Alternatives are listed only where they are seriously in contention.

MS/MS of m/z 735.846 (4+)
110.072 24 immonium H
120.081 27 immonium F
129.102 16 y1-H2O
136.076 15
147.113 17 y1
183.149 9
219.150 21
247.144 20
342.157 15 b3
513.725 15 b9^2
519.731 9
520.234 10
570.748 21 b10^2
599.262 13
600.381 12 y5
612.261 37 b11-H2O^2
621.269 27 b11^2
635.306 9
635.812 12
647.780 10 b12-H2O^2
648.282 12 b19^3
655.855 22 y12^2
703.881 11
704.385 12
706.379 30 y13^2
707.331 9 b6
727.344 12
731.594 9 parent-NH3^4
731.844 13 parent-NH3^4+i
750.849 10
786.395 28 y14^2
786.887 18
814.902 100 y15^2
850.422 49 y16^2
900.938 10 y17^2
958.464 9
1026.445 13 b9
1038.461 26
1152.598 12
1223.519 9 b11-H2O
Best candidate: GFHVHEFGDNTAGC(+57.02)TSAGPHFNPLSRK
Est. probability: 0.90
From protein: Superoxide dismutase [Cu-Zn] (SOD1, P00441)
Position in protein: 45-71
Organism: Homo sapiens

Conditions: Organism(s): Homo sapiens. Sample conditions: method: Q Exactive, LC-MS/MS. The fragmentation method was HCD.